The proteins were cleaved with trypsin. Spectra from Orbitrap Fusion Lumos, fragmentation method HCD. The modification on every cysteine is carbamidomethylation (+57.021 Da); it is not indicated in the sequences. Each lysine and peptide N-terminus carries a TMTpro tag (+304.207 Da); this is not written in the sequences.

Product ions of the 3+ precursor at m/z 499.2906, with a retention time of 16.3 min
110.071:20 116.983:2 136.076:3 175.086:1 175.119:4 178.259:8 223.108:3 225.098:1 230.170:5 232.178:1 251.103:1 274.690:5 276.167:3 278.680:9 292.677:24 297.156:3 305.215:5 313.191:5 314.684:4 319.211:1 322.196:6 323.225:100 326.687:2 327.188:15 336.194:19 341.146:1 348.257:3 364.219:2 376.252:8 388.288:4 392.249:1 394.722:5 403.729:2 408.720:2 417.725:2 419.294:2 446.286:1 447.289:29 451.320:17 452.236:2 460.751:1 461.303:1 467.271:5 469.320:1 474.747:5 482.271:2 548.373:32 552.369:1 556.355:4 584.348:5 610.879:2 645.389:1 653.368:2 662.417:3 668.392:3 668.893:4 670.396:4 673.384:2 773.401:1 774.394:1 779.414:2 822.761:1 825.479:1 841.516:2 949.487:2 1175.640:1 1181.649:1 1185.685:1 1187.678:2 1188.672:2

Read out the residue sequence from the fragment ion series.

The neutral mass is 1494.850 Da for the 3+ precursor at m/z 499.2906.

The y ions, taken from the C-terminus, build up from water plus a proton (19.018):
y1 451.320: +432.302 = K(+304.21)
y2 548.373: +97.053 = P
y3 662.417: +114.044 = N
y4 825.479: +163.062 = Y
MH+ minus the last y ion: 670.38 = a gap of unknown composition

Stepping through the b ions from the N-terminus, beginning from a proton (1.007):
b1 376.252: +375.245 = A with the terminal +304.21
b2 447.289: +71.037 = A
b3 584.348: +137.059 = H

Joining the ladders at b 584.348 and y 825.479: 87.04 = S

This spectrum was matched to AAHSYNPK, which has a computed mass of 1494.844 Da.

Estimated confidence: 0.99
Assigned peaks:
110.071	imm H
136.076	imm Y
223.108	int(SY-CO)
225.098	int(HS)
251.103	int(SY)
274.690	y2++
292.677	b3++
305.215	tag ion
327.188	b4-H2O++
336.194	b4++
348.257	a1+
376.252	b1+
408.720	b5-H2O++
417.725	b5++
419.294	a2+
447.289	b2+
451.320	y1+
474.747	b6++
548.373	y2+
556.355	a3+
584.348	b3+
645.389	y3-NH3+
653.368	b4-H2O+
662.417	y3+
825.479	y4+